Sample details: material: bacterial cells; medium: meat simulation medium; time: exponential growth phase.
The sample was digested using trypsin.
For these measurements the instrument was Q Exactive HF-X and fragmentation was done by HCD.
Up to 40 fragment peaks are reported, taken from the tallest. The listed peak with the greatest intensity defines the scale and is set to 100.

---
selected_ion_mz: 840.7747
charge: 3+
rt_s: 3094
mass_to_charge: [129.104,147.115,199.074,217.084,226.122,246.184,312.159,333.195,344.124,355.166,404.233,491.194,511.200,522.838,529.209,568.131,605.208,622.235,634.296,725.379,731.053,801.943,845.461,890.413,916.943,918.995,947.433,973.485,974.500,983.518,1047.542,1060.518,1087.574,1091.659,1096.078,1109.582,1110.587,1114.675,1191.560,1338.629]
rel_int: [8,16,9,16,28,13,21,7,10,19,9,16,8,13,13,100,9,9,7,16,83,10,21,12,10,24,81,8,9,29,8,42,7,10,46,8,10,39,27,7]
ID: DTLPQEFSGNNTGDYRVPAVIVK
Match confidence: fairly confident
Also possible: none in contention
Molecular formula: C111H174N30O37 | Error: +14.5 ppm | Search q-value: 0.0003 | Protein: Alpha-galactosidase (KII88_02205, A0AB35FY71) | Precursor neutral mass: 2519.302 Da | Stretches of unproven order: D1-T2, G9-D14, Y15-I21
Fragment annotation: 731.05 y20+++; 1096.08 y20++; 983.52 y18++; 919.00 y17++; 845.46 y16++; 312.16 b3-H2O+; 355.17 internal PQE; 217.08 b2+; 147.12 y1+; 246.18 y2+; 522.84 y9++; 801.94 y15++; 199.07 b2-H2O+; 1047.54 y19++; 129.10 y1-H2O+